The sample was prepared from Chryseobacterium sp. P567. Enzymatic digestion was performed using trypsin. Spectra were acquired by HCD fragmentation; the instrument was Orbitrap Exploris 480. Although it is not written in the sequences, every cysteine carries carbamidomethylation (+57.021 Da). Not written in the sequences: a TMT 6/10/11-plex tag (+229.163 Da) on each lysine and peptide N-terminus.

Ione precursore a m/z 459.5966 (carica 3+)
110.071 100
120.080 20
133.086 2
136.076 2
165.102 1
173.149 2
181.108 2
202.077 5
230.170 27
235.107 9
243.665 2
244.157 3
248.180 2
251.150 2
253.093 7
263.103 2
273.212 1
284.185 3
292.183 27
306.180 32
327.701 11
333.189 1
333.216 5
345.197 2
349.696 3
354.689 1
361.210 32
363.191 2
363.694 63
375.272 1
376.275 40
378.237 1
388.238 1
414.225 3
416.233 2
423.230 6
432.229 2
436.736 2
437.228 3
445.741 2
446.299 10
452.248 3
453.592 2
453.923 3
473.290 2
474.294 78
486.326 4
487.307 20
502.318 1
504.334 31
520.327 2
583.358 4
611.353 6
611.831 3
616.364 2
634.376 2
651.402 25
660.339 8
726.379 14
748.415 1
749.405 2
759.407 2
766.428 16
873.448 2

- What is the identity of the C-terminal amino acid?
  Lysine, written K.

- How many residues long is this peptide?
  7 residues in total.

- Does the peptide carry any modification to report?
  Nope.

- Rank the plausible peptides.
  MLHDFQK
Posterior probability: 0.99
Competing matches: none

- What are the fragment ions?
  Imm-H 110.071, Imm-F 120.080, cleaved tag 230.170, internal DF-CO 235.107, y2-NH3++ 244.157, internal LH 251.150, internal HD 253.093, internal DF 263.103, b3++ 306.180, a1+ 333.216, b4-H2O++ 354.689, b1+ 361.210, b4++ 363.694, y1+ 376.275, b5++ 437.228, a2+ 446.299, y5++ 452.248, parent-H2O+++ 453.592, parent-NH3+++ 453.923, b2+ 474.294, y2-H2O+ 486.326, y2-NH3+ 487.307, y2+ 504.334, a3+ 583.358, b3+ 611.353, y3-NH3+ 634.376, y3+ 651.402, b4+ 726.379, y4-H2O+ 748.415, y4-NH3+ 749.405, y4+ 766.428, b5+ 873.448